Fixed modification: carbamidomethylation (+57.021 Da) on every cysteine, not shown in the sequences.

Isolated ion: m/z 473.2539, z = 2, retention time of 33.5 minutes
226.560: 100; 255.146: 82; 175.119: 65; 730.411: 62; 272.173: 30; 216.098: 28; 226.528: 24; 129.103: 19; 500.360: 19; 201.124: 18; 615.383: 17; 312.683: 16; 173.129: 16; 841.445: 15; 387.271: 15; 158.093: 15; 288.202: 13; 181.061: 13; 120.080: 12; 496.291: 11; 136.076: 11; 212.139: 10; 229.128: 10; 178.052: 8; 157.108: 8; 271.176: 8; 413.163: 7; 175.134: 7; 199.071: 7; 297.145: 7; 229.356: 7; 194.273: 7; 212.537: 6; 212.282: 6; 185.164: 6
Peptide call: SQDDLVLR
Certainty: near certain
Mods: none
Explained intensity: 39%
Bonds covered: 6 of 7
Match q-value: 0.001
Protein: Polyketide synthase (pks3, S8FKI3)
Peaks accounted for:
226.560: 100 = ?; 255.146: 82 = ?; 175.119: 65 = y1; 730.411: 62 = y6; 272.173: 30 = ?; 216.098: 28 = b2; 226.528: 24 = ?; 129.103: 19 = ?; 500.360: 19 = y4; 201.124: 18 = ?; 615.383: 17 = y5; 312.683: 16 = ?; 173.129: 16 = ?; 841.445: 15 = y7-17; 387.271: 15 = y3; 158.093: 15 = y1-17; 288.202: 13 = y2; 181.061: 13 = ?; 120.080: 12 = ?; 496.291: 11 = ?; 136.076: 11 = ?; 212.139: 10 = ?; 229.128: 10 = ?; 178.052: 8 = ?; 157.108: 8 = y1-18; 271.176: 8 = y2-17; 413.163: 7 = ?; 175.134: 7 = ?; 199.071: 7 = b2-17; 297.145: 7 = ?; 229.356: 7 = ?; 194.273: 7 = ?; 212.537: 6 = ?; 212.282: 6 = ?; 185.164: 6 = ?

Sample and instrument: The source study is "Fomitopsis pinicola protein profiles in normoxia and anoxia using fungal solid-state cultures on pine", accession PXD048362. Sample species: Fomitopsis pinicola. Enzymatic digestion was performed using trypsin. Acquisition was done on Orbitrap Exploris 480.